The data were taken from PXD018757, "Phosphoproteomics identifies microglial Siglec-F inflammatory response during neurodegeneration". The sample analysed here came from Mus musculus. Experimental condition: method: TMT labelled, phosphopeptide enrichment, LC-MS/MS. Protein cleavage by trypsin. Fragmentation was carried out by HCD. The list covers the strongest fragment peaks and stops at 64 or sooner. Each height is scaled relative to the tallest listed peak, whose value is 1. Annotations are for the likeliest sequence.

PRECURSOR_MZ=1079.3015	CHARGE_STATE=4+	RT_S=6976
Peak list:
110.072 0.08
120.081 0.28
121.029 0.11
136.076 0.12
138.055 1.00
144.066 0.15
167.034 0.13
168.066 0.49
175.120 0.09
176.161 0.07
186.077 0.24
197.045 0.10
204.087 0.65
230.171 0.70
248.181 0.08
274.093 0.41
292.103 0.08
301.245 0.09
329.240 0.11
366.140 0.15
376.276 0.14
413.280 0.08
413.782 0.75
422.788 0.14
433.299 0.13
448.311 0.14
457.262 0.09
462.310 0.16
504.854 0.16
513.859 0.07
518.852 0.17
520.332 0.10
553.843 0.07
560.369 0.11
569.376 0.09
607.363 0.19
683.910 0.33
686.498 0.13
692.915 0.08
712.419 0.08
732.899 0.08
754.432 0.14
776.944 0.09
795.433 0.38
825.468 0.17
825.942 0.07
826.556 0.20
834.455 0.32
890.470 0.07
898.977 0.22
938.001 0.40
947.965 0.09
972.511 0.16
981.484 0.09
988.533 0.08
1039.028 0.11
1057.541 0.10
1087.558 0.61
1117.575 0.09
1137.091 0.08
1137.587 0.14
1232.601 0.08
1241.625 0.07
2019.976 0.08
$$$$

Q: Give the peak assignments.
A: {"376.28": "y1 +K(+229.16)", "433.30": "y2 +G", "520.33": "y3 +S", "607.36": "y4 +S", "754.43": "y5 +F", "825.47": "y6 +A", "988.53": "y7 +Y", "1117.58": "y8 +E", "1232.60": "y9 +D", "795.43": "y10++ +K(+229.16)", "938.00": "y13++ +GLD", "1039.03": "y15++ +SD", "1087.56": "y16++ +P", "1137.09": "y17++ +V", "329.24": "b1 +(+229.16)-V", "686.50": "b2 +K(+229.16)", "732.90": "b9++", "947.97": "b13++", "826.56": "b4-H3PO4", "413.78": "b4-H3PO4++", "462.31": "b5-H3PO4++", "518.85": "b6-H3PO4++", "569.38": "b7-H3PO4++", "683.91": "b9-H3PO4++", "712.42": "b10-H3PO4++", "776.94": "b11-H3PO4++", "834.46": "b12-H3PO4++", "898.98": "b13-H3PO4++", "972.51": "b14-H3PO4++", "301.25": "a1", "120.08": "Imm-F", "136.08": "Imm-Y", "230.17": "cleaved tag", "1137.59": "y17++ iso1"}

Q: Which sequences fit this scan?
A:
- (+229.16)-VK(+229.16)AS(+79.97)PITNDGEDEFVPSDGLDK(+229.16)DEYAFSSGK(+229.16): 0.99